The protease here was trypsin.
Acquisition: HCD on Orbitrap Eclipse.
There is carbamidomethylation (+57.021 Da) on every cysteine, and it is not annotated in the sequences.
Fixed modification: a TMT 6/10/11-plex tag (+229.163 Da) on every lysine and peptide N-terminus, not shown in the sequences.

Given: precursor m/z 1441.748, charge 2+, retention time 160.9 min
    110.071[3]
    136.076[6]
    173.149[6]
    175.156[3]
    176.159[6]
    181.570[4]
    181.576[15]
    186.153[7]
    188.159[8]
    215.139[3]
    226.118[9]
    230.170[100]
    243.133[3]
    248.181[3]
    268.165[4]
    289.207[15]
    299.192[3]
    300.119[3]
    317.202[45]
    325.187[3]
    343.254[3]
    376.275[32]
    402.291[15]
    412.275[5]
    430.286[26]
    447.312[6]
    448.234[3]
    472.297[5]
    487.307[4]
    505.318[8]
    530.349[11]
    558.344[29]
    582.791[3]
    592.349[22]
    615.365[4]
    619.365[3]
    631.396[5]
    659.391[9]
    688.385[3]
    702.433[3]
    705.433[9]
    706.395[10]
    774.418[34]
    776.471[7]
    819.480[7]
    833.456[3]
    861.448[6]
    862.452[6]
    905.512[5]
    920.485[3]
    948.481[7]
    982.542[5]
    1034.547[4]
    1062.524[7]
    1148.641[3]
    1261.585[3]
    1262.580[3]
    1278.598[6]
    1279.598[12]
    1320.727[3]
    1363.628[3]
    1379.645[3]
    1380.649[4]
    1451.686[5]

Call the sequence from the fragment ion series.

Since the precursor at m/z 1441.748 has charge 2+, its neutral mass is 2881.481 Da.

Series: y; read from: C-terminus; start: water plus a proton (19.018):
y1 376.275: +357.257 = K(+229.16)
y2 505.318: +129.043 = E
y3 592.349: +87.031 = S
y4 705.433: +113.084 = L/I
y5 776.471: +71.038 = A
y6 905.512: +129.041 = E
y7 1034.547: +129.035 = E
Spacing between the final y ion and MH+: 1847.94 = an open gap

b series | from N-terminus | start H+ (1.007):
b1 317.202: +316.195 = S with the terminal +229.16
b2 430.286: +113.084 = L/I
b3 558.344: +128.058 = Q
b4 659.391: +101.047 = T
b5 774.418: +115.027 = D
b6 861.448: +87.030 = S
b7 948.481: +87.033 = S
b8 1062.524: +114.043 = N
b10 1278.598: +216.074 = possibly D + T, or E + S
b11 1379.645: +101.047 = T

Joining the ladders at b 1379.645 and y 1034.547: 469.30 = an open gap

These steps get as far as SLQTDSSN[gap 216.074]T[gap 469.30]EEALSEK, leaving the gaps open. Each L may be isoleucine.

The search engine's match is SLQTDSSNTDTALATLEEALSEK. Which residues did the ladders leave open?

- TD: calculated 216.075, observed 216.074
- ALATL: calculated 469.290, observed 469.30
The peptide's calculated mass is 2881.481 Da.

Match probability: 0.99
Peak labels: 230.170 whole tag, 317.202 b1, 774.418 b5, 376.275 y1, 558.344 b3, 430.286 b2, 592.349 y3, 402.291 a2, 289.207 a1, 530.349 a3, 705.433 y4, 659.391 b4, 505.318 y2, 776.471 y5, 948.481 b7, 1062.524 b8, 862.452 b6 13C, 861.448 b6, 1278.598 b10, 631.396 a4, 905.512 y6, 412.275 b2-H2O, 1034.547 y7, 1380.649 b11 13C, 487.307 y2-H2O, 833.456 a6, 215.139 internal-TL, 243.133 internal-LE, 1379.645 b11, 920.485 a7